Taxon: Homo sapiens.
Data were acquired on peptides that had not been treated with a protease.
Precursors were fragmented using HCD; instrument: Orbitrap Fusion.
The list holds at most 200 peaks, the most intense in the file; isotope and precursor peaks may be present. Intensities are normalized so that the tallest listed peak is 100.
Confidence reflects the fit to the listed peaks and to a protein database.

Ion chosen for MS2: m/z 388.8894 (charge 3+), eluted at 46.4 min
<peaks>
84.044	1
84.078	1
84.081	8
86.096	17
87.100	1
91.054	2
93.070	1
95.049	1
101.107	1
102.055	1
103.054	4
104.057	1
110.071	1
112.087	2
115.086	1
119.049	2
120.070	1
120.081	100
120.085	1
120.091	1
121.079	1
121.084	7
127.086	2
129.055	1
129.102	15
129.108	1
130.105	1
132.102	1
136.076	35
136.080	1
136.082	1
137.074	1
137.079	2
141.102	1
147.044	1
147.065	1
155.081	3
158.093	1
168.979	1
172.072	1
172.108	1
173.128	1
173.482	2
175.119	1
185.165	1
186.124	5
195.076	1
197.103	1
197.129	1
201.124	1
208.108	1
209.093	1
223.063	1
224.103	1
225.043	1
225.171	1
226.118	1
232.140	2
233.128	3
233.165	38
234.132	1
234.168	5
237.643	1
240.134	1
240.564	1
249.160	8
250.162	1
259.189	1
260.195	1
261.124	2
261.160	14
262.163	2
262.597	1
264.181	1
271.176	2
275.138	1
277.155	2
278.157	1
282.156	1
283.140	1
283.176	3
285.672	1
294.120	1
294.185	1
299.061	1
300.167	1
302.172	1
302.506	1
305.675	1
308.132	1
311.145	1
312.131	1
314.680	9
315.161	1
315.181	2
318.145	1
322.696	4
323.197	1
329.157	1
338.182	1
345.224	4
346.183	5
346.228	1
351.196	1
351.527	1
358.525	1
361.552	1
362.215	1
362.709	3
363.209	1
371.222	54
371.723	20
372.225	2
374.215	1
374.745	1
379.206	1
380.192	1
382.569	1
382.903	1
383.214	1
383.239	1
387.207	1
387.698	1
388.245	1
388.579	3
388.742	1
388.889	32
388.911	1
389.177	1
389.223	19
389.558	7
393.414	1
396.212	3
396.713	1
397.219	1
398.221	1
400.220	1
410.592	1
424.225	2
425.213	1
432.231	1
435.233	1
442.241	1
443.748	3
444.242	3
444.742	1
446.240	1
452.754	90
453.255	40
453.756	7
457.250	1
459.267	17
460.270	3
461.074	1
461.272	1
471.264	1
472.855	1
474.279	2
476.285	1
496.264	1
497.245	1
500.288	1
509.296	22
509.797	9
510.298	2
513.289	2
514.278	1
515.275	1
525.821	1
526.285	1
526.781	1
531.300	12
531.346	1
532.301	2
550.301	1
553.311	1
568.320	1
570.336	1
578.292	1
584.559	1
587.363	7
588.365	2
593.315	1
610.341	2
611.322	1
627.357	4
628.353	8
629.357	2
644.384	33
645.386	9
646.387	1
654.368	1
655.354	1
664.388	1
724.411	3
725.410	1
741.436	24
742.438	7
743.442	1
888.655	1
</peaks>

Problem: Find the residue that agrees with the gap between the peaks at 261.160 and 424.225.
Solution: The separation is 163.065, consistent with tyrosine (Y) at residue mass 163.063.

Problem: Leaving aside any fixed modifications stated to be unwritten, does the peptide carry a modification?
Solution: No, nothing to report.

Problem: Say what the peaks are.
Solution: imm. K-NH3 84.081; imm. L/I 86.096; imm. L/I M+1 87.100; imm. K 101.107; imm. R-NH3 112.087; imm. F 120.081; internal-PG-CO 127.086; y1 132.102; imm. Y 136.076; internal-PG 155.081; internal-NG 172.072; internal-GK 186.124; internal-YP-CO 233.128; a2 233.165; internal-YP-CO M+1 234.132; a2 M+1 234.168; internal-LY-CO 249.160; internal-LY-CO M+1 250.162; internal-YP 261.124; b2 261.160; b2 M+1 262.163; y2-NH3 271.176; internal-LY 277.155; internal-LY M+1 278.157; internal-PGK 283.176; y5-NH3²⁺ 285.672; y5²⁺ 294.185; internal-GKN 300.167; y8³⁺ 302.172; y8³⁺ M+1 302.506; internal-YPG 318.145; y6²⁺ 322.696; y6²⁺ M+1 323.197; y3 345.224; y3 M+1 346.228; y7-NH3²⁺ 362.709; y7-NH3²⁺ M+1 363.209; y7²⁺ 371.222; y7²⁺ M+1 371.723; y7²⁺ M+2 372.225; precursor-NH3³⁺ 383.214; precursor³⁺ 388.889; precursor³⁺ M+1 389.223; precursor³⁺ M+2 389.558; internal-PGKN 397.219; internal-PGKN M+1 398.221; b3 424.225; y4-NH3 442.241; y8-NH3²⁺ 444.242; y8-NH3²⁺ M+1 444.742; internal-YPGK 446.240; y8²⁺ 452.754; y8²⁺ M+1 453.255; y8²⁺ M+2 453.756; y4 459.267; y4 M+1 460.270; y4 M+2 461.272; y9²⁺ 509.296; y9²⁺ M+1 509.797; y9²⁺ M+2 510.298; a5 550.301; y5-NH3 570.336; b5 578.292; y5 587.363; y5 M+1 588.365; internal-PGKNGR 610.341; y6-NH3 627.357; y6 644.384; y6 M+1 645.386; y6 M+2 646.387; y7-NH3 724.411; y7-NH3 M+1 725.410; y7 741.436; y7 M+1 742.438; y7 M+2 743.442

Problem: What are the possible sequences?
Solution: FLYPGKNGRL
Assignment confidence: near certain